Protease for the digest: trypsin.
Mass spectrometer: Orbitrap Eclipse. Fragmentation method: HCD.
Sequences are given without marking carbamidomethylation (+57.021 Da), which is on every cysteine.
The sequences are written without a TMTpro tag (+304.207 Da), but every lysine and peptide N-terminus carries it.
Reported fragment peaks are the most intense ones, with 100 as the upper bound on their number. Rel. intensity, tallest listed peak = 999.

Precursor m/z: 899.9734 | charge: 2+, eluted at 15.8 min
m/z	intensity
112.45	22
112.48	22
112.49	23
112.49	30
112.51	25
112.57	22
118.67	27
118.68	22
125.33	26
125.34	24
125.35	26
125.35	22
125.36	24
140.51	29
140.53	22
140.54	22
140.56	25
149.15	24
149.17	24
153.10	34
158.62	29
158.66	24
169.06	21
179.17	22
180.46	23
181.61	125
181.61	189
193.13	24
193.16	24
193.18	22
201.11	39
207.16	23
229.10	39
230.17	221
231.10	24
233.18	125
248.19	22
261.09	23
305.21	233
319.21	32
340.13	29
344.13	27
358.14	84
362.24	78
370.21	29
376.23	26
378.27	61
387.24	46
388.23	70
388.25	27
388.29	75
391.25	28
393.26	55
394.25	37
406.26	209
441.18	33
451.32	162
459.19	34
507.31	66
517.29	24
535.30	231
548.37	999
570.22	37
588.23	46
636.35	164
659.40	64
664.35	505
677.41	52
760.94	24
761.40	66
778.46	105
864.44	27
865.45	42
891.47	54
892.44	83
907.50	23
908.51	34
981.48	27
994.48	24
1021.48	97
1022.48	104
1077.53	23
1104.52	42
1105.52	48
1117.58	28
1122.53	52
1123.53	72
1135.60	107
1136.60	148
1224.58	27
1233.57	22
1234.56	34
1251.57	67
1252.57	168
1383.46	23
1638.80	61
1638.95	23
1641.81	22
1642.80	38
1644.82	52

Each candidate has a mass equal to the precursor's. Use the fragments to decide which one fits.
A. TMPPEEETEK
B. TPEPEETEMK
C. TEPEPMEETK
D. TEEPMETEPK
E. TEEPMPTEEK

TEEPMETEPK, choice D. The matched b and y ions number 2 for A, 2 for B, 4 for C, 14 for D and 8 for E.

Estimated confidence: confident, 99%
Matched peaks: 201.11 -> int PM-28 | 229.10 -> int PM | 231.10 -> int ET | 261.09 -> int ME | 305.21 -> cleaved tag | 340.13 -> int EPM-18 | 358.14 -> int EPM | 378.27 -> a1 | 406.26 -> b1 | 451.32 -> y1 | 459.19 -> int PMET | 507.31 -> a2 | 517.29 -> b2-18 | 535.30 -> b2 | 548.37 -> y2 | 588.23 -> int PMETE | 636.35 -> a3 | 659.40 -> y3-18 | 664.35 -> b3 | 677.41 -> y3 | 761.40 -> b4 | 778.46 -> y4 | 864.44 -> a5 | 891.47 -> precursor-17(2+) | 892.44 -> b5 | 907.50 -> y5 | 1021.48 -> b6 | 1022.48 -> b6 iso1 | 1104.52 -> b7-18 | 1105.52 -> b7-18 iso1 | 1117.58 -> y7-18 | 1122.53 -> b7 | 1123.53 -> b7 iso1 | 1135.60 -> y7 | 1136.60 -> y7 iso1 | 1233.57 -> b8-18 | 1251.57 -> b8